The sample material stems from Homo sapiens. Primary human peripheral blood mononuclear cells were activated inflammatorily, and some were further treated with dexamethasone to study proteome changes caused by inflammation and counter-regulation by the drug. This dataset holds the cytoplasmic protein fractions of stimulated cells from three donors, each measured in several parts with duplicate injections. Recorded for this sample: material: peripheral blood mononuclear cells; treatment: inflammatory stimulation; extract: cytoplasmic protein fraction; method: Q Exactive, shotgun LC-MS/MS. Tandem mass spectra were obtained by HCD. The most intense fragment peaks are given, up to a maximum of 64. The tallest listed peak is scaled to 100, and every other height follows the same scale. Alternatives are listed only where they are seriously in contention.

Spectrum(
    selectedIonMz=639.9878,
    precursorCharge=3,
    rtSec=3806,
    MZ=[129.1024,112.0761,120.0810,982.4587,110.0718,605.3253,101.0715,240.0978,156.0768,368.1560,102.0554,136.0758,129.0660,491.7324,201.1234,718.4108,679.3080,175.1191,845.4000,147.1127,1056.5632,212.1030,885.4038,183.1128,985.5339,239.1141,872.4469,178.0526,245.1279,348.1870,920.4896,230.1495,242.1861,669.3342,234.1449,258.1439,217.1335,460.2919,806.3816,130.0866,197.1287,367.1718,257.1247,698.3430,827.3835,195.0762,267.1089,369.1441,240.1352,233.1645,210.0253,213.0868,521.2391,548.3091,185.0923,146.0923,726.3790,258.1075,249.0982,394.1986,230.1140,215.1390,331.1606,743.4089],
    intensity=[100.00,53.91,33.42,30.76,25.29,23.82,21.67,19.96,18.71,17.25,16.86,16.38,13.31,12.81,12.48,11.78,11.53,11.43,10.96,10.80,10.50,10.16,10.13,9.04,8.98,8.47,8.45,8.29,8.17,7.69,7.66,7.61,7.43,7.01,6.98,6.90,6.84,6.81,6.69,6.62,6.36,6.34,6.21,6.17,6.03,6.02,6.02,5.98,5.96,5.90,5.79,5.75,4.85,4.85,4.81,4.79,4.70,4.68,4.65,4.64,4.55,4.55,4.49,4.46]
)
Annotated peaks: 156.0768 [y1 +H]; 669.3342 [y5]; 885.4038 [y7 +SE]; 982.4587 [y8 +P]; 491.7324 [y8^2+]; 257.1247 [b2 +QQ]; 267.1089 [y2-H2O]; 239.1141 [b2-H2O]; 240.0978 [b2-NH3]; 367.1718 [b3-H2O]; 368.1560 [b3-NH3]; 806.3816 [b6-NH3]; 101.0715 [a1]; 698.3430 [PSELRD internal]; 102.0554 [E immonium]; 110.0718 [H immonium]; 120.0810 [F immonium]; 136.0758 [Y immonium]
Rank 1: QQQYKFLPSELRDEH, 0.90
Modified residues: none; Molecular formula: C85H128N24O27; Monoisotopic mass: 1916.9381 Da; Explained intensity: 35%; From protein: Talin-1 (TLN1, Q9Y490); Residues: 2527-2541; Observed mass: 1916.942 Da; Stretches of unproven order: Q3-L7, S9-E10, L11-E14